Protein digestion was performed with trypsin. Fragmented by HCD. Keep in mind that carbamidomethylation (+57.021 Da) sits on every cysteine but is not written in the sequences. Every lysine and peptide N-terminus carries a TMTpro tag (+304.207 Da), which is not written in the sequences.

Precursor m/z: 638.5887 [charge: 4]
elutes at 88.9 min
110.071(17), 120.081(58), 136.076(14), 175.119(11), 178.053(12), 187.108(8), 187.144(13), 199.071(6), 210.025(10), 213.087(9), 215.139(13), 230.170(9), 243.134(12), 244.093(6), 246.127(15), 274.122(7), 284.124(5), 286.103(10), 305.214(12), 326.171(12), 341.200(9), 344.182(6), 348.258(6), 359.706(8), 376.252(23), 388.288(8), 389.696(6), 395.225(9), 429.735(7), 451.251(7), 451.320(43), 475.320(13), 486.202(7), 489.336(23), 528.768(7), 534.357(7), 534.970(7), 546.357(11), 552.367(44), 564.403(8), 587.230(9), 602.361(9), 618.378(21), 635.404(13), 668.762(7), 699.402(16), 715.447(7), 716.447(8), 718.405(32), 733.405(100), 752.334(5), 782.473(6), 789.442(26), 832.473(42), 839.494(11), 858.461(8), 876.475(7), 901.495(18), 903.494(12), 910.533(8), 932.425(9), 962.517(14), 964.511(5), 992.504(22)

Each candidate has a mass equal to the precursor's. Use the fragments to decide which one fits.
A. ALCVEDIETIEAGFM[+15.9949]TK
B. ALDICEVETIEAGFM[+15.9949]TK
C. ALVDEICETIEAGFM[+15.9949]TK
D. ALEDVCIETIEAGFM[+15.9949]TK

The peptide is ALEDVCIETIEAGFM[+15.9949]TK (D). Ion types: b and y; matched: 7 for A, 6 for B, 7 for C and 10 for D.

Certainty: 99%
Assigned peaks:
451.320  y1
552.367  y2
699.402  y3
903.494  y5
376.252  b1
489.336  b2
618.378  b3
733.405  b4
832.473  b5
992.504  b6
534.357  y2-H2O
635.404  y3-CH4SO
341.200  y3-H2O²⁺
782.473  y4-CH4SO
839.494  y5-CH4SO
910.533  y6-CH4SO
348.258  a1
964.511  a6
187.144  internal TI-CO
215.139  internal TI
243.134  internal LE
246.127  internal CI-CO
274.122  internal CI
326.171  internal IET-H2O
344.182  internal IET
120.081  imm. F
305.214  cleaved tag